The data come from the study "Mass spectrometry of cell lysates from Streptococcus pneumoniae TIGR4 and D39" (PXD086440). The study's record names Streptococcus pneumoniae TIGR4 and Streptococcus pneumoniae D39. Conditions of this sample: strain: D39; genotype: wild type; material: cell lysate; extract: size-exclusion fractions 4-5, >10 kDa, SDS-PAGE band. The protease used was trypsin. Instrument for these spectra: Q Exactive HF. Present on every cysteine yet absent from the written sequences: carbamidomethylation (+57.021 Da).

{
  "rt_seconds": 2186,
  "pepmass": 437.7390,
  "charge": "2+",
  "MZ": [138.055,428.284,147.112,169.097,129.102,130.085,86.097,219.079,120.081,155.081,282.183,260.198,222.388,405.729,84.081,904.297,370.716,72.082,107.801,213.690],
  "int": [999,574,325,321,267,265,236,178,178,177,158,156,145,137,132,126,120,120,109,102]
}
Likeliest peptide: AM[Oxidation]EVPAIK
Match confidence: near certain, 99%
PTMs: oxidation on M2
Monoisotopic mass: 873.4630 Da
Matched intensity: 54%
Backbone bonds with an ion: 4 of 7
Source protein: Phosphoglucosamine mutase (glmM, Q04JI8)
Species: Streptococcus pneumoniae
Precursor neutral mass: 873.463 Da
Order not shown by the fragments: A1-M2, E3-V4, P5-A6
What each peak is: [(72.08, "immonium V"), (84.08, "immonium K-NH3"), (86.10, "immonium L/I"), (129.10, "y1-H2O"), (130.09, "y1-NH3"), (147.11, "y1"), (155.08, "b2-CH4SO"), (219.08, "b2"), (260.20, "y2"), (282.18, "internal PAI"), (428.28, "y4")]